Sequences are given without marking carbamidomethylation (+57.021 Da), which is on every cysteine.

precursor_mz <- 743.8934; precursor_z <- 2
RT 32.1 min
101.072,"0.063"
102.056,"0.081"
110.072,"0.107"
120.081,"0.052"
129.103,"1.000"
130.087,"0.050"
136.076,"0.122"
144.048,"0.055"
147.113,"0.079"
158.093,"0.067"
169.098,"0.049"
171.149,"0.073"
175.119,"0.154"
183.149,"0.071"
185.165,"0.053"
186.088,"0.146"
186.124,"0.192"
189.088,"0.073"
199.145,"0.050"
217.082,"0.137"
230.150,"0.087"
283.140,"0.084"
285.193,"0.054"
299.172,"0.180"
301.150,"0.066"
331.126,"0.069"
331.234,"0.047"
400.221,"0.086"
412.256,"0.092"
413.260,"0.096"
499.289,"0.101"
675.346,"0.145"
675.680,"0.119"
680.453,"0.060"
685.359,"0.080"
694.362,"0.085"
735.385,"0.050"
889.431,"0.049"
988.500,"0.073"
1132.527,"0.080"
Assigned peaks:
988.50 y8
301.15 b3
400.22 b4
499.29 b5
283.14 b3-H2O
101.07 a1
735.39 p-NH3(2+)
136.08 imm(Y)
Peptide candidates:
* QATVVLNCVGPYR(+10)	speculative, 20%
* TDMEFTFVQLKK	speculative, 10%
* none of these	fair, 70%
The fragments do not clearly separate these candidates.

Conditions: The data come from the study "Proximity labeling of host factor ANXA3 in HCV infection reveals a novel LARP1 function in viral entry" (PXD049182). Conditions of this sample: organism: Homo sapiens; hepatitis C virus; strain: Huh7.5; material: cell lysate streptavidin pull-down; extract: biotinylated proteins, streptavidin enrichment, in-gel trypsin digest. Enzyme: trypsin. Note that the data were acquired on Q Exactive with HCD fragmentation.